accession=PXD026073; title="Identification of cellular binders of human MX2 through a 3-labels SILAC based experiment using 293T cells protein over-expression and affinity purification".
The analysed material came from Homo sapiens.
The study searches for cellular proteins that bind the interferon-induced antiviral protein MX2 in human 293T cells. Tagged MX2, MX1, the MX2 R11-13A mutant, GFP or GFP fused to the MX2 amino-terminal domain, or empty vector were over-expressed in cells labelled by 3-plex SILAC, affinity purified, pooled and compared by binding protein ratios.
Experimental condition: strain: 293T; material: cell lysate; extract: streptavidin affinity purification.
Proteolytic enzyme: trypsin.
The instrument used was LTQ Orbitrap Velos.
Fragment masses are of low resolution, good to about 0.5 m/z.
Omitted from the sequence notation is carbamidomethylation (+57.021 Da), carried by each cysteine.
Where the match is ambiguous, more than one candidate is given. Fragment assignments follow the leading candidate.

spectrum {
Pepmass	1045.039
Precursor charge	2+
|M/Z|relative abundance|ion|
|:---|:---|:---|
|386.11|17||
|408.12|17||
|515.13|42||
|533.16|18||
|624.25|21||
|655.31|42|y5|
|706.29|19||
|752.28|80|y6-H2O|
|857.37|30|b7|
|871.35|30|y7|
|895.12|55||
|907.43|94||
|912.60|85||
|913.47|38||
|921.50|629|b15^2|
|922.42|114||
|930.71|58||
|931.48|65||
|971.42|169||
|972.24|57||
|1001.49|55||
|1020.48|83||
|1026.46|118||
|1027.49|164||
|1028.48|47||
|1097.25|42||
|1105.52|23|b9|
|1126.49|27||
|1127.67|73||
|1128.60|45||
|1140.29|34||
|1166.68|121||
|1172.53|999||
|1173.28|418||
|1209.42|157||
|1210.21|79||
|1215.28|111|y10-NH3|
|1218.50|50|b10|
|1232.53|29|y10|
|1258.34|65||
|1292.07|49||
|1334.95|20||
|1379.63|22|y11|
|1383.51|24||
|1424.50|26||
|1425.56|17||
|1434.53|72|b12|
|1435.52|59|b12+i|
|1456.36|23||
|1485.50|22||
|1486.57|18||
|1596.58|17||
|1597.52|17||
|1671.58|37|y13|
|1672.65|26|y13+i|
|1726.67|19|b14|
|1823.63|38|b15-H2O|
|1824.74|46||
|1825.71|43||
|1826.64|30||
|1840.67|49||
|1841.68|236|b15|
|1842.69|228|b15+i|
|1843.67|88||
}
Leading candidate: K(+4.03)IGDEYFTFITDCK(+4.03)DPK(+4.03), confident
Elemental formula: C94H129[2H]12N21O30S | Share of listed intensity explained: 31% | Bond coverage: 8 of 16 | Protein match: T-complex protein 1 subunit gamma (CCT3, P49368) | Organism: Homo sapiens | Observed mass: 2088.063 Da | Residues the ladder does not order: K1-D4, E5-Y6, T8-F9, T11-D12, C13-K14, P16-K17